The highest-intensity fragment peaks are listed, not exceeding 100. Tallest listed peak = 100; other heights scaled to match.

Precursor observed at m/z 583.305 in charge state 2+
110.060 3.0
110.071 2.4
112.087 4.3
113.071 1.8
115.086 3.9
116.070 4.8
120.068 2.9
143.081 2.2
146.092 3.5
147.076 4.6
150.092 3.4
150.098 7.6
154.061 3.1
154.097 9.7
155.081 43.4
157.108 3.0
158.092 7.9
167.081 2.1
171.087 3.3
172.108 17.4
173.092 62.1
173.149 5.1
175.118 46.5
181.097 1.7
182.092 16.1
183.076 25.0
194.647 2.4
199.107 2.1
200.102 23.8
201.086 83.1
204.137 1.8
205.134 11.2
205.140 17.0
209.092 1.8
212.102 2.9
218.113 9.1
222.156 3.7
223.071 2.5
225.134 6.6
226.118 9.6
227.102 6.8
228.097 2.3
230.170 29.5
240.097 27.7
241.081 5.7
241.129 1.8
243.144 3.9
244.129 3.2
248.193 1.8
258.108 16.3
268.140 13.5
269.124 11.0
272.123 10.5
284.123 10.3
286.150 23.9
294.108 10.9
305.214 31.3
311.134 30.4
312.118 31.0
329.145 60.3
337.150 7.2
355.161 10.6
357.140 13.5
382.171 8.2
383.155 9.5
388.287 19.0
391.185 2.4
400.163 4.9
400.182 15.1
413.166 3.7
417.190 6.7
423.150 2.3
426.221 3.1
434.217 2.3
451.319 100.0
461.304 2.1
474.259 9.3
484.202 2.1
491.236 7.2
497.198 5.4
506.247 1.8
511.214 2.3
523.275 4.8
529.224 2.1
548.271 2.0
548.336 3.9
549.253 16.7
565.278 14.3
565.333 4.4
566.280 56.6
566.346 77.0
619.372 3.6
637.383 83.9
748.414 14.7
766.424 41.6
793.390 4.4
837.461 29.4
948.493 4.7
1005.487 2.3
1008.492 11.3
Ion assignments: 172.11 = internal QA-CO; 173.09 = a2; 183.08 = b2-H2O; 200.10 = internal QA; 201.09 = b2; 240.10 = internal EQ-H2O; 258.11 = internal EQ; 272.12 = internal AEA; 305.21 = whole tag; 311.13 = b3-H2O; 312.12 = b3-NH3; 329.15 = b3; 382.17 = b4-H2O; 383.16 = b4-NH3; 400.18 = b4; 451.32 = y1; 474.26 = y6-H2O^2+; 511.21 = b5-H2O; 529.22 = b5; 548.34 = y2-H2O; 566.35 = y2; 619.37 = y3-H2O; 637.38 = y3; 748.41 = y4-H2O; 766.42 = y4; 837.46 = y5; 948.49 = y6-NH3
Shortlist: {"AEQAEADK(+304.21)": "99%"}
Formula: C42[13C]7H81N11[15N]2O19
Calculated monoisotopic mass: 1164.5947 Da
Intensity explained: 58%
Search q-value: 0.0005
Stretches of unproven order: A1-E2

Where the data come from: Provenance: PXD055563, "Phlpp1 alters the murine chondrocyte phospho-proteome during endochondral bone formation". The sample derives from Mus musculus. Sample conditions: material: chondrocytes; extract: total protein (unenriched); fraction: 12. Proteolytic enzyme: trypsin. Analysis was carried out on Orbitrap Fusion Lumos.